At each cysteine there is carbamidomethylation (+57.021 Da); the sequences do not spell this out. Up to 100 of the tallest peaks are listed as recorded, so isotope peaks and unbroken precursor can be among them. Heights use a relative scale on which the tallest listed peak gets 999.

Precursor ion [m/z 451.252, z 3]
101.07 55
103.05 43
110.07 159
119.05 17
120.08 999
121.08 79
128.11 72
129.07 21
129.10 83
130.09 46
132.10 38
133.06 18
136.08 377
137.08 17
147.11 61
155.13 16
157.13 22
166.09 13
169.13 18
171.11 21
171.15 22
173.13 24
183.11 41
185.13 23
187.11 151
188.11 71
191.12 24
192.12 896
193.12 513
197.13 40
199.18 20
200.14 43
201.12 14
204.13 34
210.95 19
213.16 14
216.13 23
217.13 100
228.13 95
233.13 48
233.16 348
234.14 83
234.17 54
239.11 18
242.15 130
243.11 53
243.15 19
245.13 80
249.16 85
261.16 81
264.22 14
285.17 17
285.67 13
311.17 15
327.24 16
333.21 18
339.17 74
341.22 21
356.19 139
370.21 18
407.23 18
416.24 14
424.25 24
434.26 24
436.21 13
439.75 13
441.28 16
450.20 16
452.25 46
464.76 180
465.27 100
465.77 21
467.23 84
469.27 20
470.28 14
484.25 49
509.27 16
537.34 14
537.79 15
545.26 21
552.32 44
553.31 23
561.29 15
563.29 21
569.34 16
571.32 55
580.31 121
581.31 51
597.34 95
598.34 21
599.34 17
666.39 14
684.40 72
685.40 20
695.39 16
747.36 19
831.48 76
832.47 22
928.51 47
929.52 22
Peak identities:
ion	m/z
y(1)	147.11
y(2)	234.14
y(3)	333.21
y(4)	434.26
y(5)	571.32
y(6)	684.40
y(7)	831.48
y(7) 2+	416.24
y(8)	928.51
y(8) 2+	464.76
b(2)	261.16
y(1)-H2O	129.10
y(1)-NH3	130.09
y(2)-H2O	216.13
y(5)-H2O	553.31
y(6)-H2O	666.39
y(7)-H2O 2+	407.23
y(9)-NH3 2+	537.79
a(2)	233.16
int TV-CO	173.13
int TV-H2O	183.11
int VS	187.11
int TV	201.12
int PF-CO	217.13
int HT	239.11
int PF	245.13
int PFLHTV	695.39
imm(H)	110.07
imm(F)	120.08
imm(Y)	136.08
imm(F) 13C	121.08
imm(Y) 13C	137.08
a(2) 13C	234.17
y(8) 2+ 13C	465.27
y(8) 2+ 13C2	465.77
y(6) 13C	685.40
y(8) 13C	929.52
Rank 1: FLYPFLHTVSK
Confidence in the match: very strong
Formula: C68H98N14O15; Calculated monoisotopic mass: 1350.7336 Da; Bonds covered: 9 of 10; Protein: CCR4-NOT transcription complex subunit 9 (CNOT9, Q92600); Taxon: Homo sapiens; Precursor neutral mass: 1350.734 Da; Stretches of unproven order: F1-L2

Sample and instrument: Species of origin: Homo sapiens. Conditions of this sample: material: cultured cells; fraction: HILIC fraction 6. Fragmentation was carried out by HCD.